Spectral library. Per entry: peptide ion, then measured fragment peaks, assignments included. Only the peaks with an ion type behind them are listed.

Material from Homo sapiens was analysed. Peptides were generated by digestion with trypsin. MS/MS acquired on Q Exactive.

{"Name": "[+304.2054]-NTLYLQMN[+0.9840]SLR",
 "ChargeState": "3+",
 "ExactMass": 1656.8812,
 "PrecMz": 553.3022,
 "msms": [[101.071, 17, "imm. Q"], [136.076, 100, "imm. Y"], [158.093, 21, "y1-17"], [175.119, 98, "y1"], [271.177, 16, "y2-17"], [288.203, 17, "y2"], [305.210, 42, "whole tag"], [375.236, 62, "y3"], [419.253, 35, "b1"], [490.263, 31, "y4"], [502.290, 26, "b2-18"], [520.299, 40, "b2"], [621.300, 28, "y5"], [633.385, 36, "b3"], [796.447, 18, "b4"]]}
Confidence in the match: very high, 99%